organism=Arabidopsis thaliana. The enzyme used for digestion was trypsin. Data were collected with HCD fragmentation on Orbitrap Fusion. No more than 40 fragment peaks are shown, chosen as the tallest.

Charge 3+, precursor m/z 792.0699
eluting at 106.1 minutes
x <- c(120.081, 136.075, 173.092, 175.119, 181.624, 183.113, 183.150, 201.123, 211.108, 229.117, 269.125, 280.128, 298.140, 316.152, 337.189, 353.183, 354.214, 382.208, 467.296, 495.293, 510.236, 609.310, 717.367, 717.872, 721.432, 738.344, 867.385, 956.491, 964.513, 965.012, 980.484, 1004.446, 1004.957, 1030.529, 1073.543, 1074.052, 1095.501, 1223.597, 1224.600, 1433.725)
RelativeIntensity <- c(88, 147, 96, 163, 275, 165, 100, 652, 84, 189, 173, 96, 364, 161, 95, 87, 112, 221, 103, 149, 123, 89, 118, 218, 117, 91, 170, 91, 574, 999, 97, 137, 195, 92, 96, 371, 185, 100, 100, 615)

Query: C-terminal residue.
Residue: arginine (R).

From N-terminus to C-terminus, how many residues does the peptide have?
Peptide length = 21 residues.

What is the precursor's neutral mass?
It is 2373.188 Da, since (m/z − 1.00728) × 3 gives that value.

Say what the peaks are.
175.119	y1 +R
510.236	y4 +GYD
609.310	y5 +V
738.344	y6 +E
867.385	y7 +E
980.484	y8 +I
1095.501	y9 +D
1223.597	y10 +K
1433.725	y12 +PL
717.367	y12++
964.513	y17++
1073.543	y19++ +SM
229.117	b2 +EV
316.152	b3 +S
211.108	b2-H2O
298.140	b3-H2O
201.123	a2
269.125	PNG internal
382.208	PNGL internal
495.293	PNGLL internal
136.075	immonium Y
965.012	y17++ isotope
1224.600	y10 isotope

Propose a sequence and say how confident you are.
EVSMPNGLLPLKDIEEVGYDR (secure)

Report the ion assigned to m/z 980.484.
The peak at m/z 980.484 is y8: the last 8 residues (IEEVGYDR), charge 1+.

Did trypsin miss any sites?
1 left uncut: after K12.

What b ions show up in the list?
b2 and b3.

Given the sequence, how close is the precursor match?
Since the calculated m/z is 792.0701, the error works out to -0.3 ppm.